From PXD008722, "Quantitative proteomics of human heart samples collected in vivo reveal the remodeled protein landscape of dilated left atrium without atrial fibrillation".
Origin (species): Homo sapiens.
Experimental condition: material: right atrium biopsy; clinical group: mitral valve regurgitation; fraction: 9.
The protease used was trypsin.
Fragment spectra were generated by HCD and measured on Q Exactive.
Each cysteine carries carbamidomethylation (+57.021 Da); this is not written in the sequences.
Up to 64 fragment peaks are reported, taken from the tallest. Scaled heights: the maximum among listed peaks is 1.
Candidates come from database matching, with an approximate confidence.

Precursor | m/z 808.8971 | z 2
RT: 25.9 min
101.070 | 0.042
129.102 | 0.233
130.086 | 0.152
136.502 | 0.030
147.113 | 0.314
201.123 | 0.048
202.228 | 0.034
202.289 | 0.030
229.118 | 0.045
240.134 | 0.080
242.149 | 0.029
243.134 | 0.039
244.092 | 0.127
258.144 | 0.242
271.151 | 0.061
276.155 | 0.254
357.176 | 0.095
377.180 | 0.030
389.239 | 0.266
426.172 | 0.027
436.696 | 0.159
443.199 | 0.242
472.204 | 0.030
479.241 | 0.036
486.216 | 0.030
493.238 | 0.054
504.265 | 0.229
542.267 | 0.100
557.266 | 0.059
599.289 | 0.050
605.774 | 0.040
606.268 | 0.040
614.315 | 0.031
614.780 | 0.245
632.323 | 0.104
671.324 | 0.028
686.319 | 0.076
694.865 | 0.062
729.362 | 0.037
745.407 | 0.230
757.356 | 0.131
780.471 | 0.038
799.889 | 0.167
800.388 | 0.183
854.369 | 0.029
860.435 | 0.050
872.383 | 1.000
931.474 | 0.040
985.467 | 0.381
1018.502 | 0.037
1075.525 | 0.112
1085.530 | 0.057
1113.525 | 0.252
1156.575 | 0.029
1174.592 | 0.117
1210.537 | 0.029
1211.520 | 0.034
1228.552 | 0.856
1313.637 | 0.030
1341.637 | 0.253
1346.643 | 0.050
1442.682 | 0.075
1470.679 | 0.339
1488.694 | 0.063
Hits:
#1 GGRGDVGSADIQDLEK (99%)
Mods: none
Formula: C65H109N21O27
Calculated mass: 1615.7802 Da
Error: -0.3 ppm
Matched intensity: 95%
Bond coverage: 12 of 15
From protein: Signal recognition particle receptor subunit beta (SRPRB, Q9Y5M8)
Residues: 250-265
Species: Homo sapiens
Stretches of unproven order: G1-R3, G4-D5
Fragment matches:
* 101.070 = immonium Q
* 129.102 = y1-H2O
* 130.086 = y1-NH3
* 147.113 = y1
* 201.123 = int. DI-CO
* 229.118 = int. DI
* 242.149 = int. IQ
* 243.134 = int. LE
* 244.092 = int. QD
* 258.144 = y2-H2O
* 271.151 = b3
* 276.155 = y2
* 357.176 = int. DIQ
* 389.239 = y3
* 426.172 = b5-NH3
* 436.696 = b10 2+
* 443.199 = b5
* 472.204 = int. DIQD
* 486.216 = int. QDLE
* 493.238 = b11 2+
* 504.265 = y4
* 542.267 = b6
* 557.266 = b12 2+
* 599.289 = b7
* 605.774 = b13-H2O 2+
* 606.268 = b13-NH3 2+
* 614.315 = y5-H2O
* 614.780 = b13 2+
* 632.323 = y5
* 671.324 = b14 2+
* 686.319 = b8
* 729.362 = a9
* 745.407 = y6
* 757.356 = b9
* 799.889 = precursor-H2O 2+
* 800.388 = precursor-NH3 2+
* 854.369 = b10-H2O
* 860.435 = y7
* 872.383 = b10
* 931.474 = y8
* 985.467 = b11
* 1018.502 = y9
* 1075.525 = y10
* 1085.530 = a12
* 1113.525 = b12
* 1156.575 = y11-H2O
* 1174.592 = y11
* 1210.537 = b13-H2O
* 1211.520 = b13-NH3
* 1228.552 = b13
* 1313.637 = a14
* 1341.637 = b14
* 1346.643 = y13
* 1442.682 = a15
* 1470.679 = b15